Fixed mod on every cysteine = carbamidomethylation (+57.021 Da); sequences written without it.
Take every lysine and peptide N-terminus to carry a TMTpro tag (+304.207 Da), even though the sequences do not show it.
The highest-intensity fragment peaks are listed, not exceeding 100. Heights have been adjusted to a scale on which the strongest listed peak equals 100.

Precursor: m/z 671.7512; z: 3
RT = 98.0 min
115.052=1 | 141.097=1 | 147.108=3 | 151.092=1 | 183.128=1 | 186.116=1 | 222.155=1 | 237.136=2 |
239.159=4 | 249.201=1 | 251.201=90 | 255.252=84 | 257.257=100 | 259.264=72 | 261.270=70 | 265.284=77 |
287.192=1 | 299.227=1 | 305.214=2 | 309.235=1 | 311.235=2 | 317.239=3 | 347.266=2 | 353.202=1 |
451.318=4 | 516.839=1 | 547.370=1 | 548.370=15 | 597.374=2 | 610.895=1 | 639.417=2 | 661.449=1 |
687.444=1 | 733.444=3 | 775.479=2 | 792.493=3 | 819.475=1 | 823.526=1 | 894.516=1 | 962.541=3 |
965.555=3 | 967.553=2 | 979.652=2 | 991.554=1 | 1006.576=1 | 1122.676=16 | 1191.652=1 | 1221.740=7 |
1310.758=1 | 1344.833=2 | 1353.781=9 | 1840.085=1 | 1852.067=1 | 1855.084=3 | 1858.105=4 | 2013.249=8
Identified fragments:
  305.214 cleaved tag
  451.318 y1+
  548.370 y2+
  661.449 y3+
  733.444 b9++
  775.479 y4-NH3+
  792.493 y4+
  1006.576 y6+
  1122.676 b6+
  1221.740 b7+
Call: GKGGVDVMLPK
Estimated probability: 90%
Modifications: only the fixed ones
Chemical formula: C72[13C]21H160N16[15N]6O23S
Calculated mass: 2012.2274 Da
Error: +2.2 ppm
Matched intensity: 9%
Measured neutral mass: 2012.232 Da
Order not fixed by the main ion series: G1-V5

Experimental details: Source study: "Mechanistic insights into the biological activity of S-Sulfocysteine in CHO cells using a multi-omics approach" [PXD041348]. Source species: Cricetulus griseus. Sample conditions: run type: fraction series; strain: CHO-K1 GS; material: cells; extract: tryptic peptides, high pH reversed-phase fraction; fraction: fraction 4. The digesting enzyme was trypsin. Measurements were performed with timsTOF Pro as the instrument.